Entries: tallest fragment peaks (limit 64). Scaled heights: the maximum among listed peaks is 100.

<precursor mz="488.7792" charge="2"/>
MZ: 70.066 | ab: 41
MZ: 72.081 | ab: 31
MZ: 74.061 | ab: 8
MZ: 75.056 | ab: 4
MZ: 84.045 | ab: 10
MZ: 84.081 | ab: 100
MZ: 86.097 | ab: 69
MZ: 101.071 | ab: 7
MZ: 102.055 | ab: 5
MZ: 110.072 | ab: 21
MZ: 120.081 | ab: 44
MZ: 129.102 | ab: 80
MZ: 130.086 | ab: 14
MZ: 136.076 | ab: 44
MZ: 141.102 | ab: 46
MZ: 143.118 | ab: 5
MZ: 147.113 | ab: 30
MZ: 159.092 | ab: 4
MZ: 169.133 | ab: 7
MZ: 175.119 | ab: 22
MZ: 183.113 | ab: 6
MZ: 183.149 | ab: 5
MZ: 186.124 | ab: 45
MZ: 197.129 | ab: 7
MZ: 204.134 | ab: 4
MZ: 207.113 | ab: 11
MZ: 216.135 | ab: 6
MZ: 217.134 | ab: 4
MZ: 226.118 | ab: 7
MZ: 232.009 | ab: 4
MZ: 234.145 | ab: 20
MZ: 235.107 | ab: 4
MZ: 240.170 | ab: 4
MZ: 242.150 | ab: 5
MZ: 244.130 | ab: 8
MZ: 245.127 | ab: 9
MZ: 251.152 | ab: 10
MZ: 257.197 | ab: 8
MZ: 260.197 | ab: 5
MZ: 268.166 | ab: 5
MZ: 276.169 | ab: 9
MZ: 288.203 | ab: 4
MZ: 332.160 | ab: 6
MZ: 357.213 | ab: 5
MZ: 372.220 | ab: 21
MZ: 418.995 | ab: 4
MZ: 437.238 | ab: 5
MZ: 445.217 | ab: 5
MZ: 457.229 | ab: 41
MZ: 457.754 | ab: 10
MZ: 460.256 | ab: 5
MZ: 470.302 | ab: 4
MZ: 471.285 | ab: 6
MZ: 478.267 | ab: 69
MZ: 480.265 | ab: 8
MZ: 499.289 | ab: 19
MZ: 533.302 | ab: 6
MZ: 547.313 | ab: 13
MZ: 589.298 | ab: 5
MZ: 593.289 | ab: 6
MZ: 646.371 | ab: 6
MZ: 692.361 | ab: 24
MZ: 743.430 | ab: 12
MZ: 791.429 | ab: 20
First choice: (cam)-KVVDPFSK, medium, 70%; K(cam)VVDPFSK, very low, 20%
Protein: Small ribosomal subunit protein eS1 (RPS3A, P61247)
Location: 20-27
Taxon: Homo sapiens
Neutral mass: 975.544 Da
Peak assignments, taking the likeliest candidate:
MZ: 70.066 | ab: 41 | ion: immonium P
MZ: 72.081 | ab: 31 | ion: immonium V
MZ: 74.061 | ab: 8 | ion: unassigned
MZ: 75.056 | ab: 4 | ion: unassigned
MZ: 84.045 | ab: 10 | ion: unassigned
MZ: 84.081 | ab: 100 | ion: immonium K-NH3
MZ: 86.097 | ab: 69 | ion: unassigned
MZ: 101.071 | ab: 7 | ion: unassigned
MZ: 102.055 | ab: 5 | ion: unassigned
MZ: 110.072 | ab: 21 | ion: unassigned
MZ: 120.081 | ab: 44 | ion: immonium F
MZ: 129.102 | ab: 80 | ion: y1-H2O
MZ: 130.086 | ab: 14 | ion: y1-NH3
MZ: 136.076 | ab: 44 | ion: unassigned
MZ: 141.102 | ab: 46 | ion: unassigned
MZ: 143.118 | ab: 5 | ion: unassigned
MZ: 147.113 | ab: 30 | ion: y1
MZ: 159.092 | ab: 4 | ion: unassigned
MZ: 169.133 | ab: 7 | ion: unassigned
MZ: 175.119 | ab: 22 | ion: unassigned
MZ: 183.113 | ab: 6 | ion: unassigned
MZ: 183.149 | ab: 5 | ion: unassigned
MZ: 186.124 | ab: 45 | ion: b1
MZ: 197.129 | ab: 7 | ion: unassigned
MZ: 204.134 | ab: 4 | ion: unassigned
MZ: 207.113 | ab: 11 | ion: unassigned
MZ: 216.135 | ab: 6 | ion: y2-H2O
MZ: 217.134 | ab: 4 | ion: unassigned
MZ: 226.118 | ab: 7 | ion: unassigned
MZ: 232.009 | ab: 4 | ion: unassigned
MZ: 234.145 | ab: 20 | ion: y2
MZ: 235.107 | ab: 4 | ion: unassigned
MZ: 240.170 | ab: 4 | ion: unassigned
MZ: 242.150 | ab: 5 | ion: unassigned
MZ: 244.130 | ab: 8 | ion: unassigned
MZ: 245.127 | ab: 9 | ion: unassigned
MZ: 251.152 | ab: 10 | ion: unassigned
MZ: 257.197 | ab: 8 | ion: a2
MZ: 260.197 | ab: 5 | ion: unassigned
MZ: 268.166 | ab: 5 | ion: b2-NH3
MZ: 276.169 | ab: 9 | ion: unassigned
MZ: 288.203 | ab: 4 | ion: unassigned
MZ: 332.160 | ab: 6 | ion: PFS internal
MZ: 357.213 | ab: 5 | ion: unassigned
MZ: 372.220 | ab: 21 | ion: unassigned
MZ: 418.995 | ab: 4 | ion: unassigned
MZ: 437.238 | ab: 5 | ion: unassigned
MZ: 445.217 | ab: 5 | ion: unassigned
MZ: 457.229 | ab: 41 | ion: unassigned
MZ: 457.754 | ab: 10 | ion: unassigned
MZ: 460.256 | ab: 5 | ion: y4-H2O
MZ: 470.302 | ab: 4 | ion: unassigned
MZ: 471.285 | ab: 6 | ion: unassigned
MZ: 478.267 | ab: 69 | ion: y4
MZ: 480.265 | ab: 8 | ion: precursor-NH3²⁺
MZ: 499.289 | ab: 19 | ion: b4
MZ: 533.302 | ab: 6 | ion: unassigned
MZ: 547.313 | ab: 13 | ion: unassigned
MZ: 589.298 | ab: 5 | ion: unassigned
MZ: 593.289 | ab: 6 | ion: y5
MZ: 646.371 | ab: 6 | ion: unassigned
MZ: 692.361 | ab: 24 | ion: y6
MZ: 743.430 | ab: 12 | ion: unassigned
MZ: 791.429 | ab: 20 | ion: y7

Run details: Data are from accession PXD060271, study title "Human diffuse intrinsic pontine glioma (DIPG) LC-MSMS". Organism of origin: Homo sapiens. The study examines how H3.3K27M oncohistones drive CREB5/ID1 expression to sustain stem-like states in diffuse intrinsic pontine glioma (DIPG) cells, and how CREB5 works with the chromatin remodeler BRG1. This dataset is an anti-Flag immunoprecipitation mass spectrometry experiment in DIPG cells, comparing a Flag-tagged bait with an empty vector control. Experimental condition: material: cells; extract: anti-Flag immunoprecipitation. The proteins had been digested by trypsin. How were the spectra acquired? On Q Exactive HF, using HCD.